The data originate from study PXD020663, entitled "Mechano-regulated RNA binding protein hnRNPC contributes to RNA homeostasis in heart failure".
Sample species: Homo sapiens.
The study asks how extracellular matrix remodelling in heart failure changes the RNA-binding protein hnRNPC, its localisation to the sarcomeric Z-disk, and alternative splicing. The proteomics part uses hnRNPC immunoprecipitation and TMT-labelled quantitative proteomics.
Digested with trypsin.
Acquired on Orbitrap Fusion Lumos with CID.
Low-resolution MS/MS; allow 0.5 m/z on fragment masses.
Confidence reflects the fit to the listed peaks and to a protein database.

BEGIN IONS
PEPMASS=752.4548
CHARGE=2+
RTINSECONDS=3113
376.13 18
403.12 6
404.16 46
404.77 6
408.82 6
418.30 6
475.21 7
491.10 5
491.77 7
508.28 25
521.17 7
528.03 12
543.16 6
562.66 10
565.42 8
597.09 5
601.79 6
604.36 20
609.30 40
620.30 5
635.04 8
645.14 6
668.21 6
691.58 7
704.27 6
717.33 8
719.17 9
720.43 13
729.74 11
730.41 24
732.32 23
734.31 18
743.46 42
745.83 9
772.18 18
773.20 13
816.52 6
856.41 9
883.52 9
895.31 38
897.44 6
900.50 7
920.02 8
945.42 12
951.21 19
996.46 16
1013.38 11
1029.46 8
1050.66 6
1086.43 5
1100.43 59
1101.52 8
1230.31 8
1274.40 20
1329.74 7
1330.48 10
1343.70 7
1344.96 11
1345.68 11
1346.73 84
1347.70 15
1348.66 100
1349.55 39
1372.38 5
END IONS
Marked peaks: 508.28 is y2 | 609.30 is y3 | 772.18 is y4 | 900.50 is y5 | 1013.38 is y6 | 1100.43 is y7 | 404.16 is b1 | 604.36 is b3 | 732.32 is b4 | 895.31 is b5 | 996.46 is b6 | 376.13 is a1 | 704.27 is a4 | 743.46 is prec-H2O²⁺ | 1101.52 is y7 M+1
Peptide candidates:
* [+304.2071]-VSLQYTGK[+304.2071], 99%
Modifications: a TMTpro tag on the N-terminus and a TMTpro tag on K8 | Elemental formula: C56[13C]14H116N12[15N]4O19 | Calculated mass: 1502.8954 Da | Bond coverage: 6 of 7 | Source protein: Titin (TTN, Q8WZ42) | Location: 30021-30028 | Protein's organism: Homo sapiens | Measured neutral mass: 1502.895 Da | Stretches of unproven order: G7-K8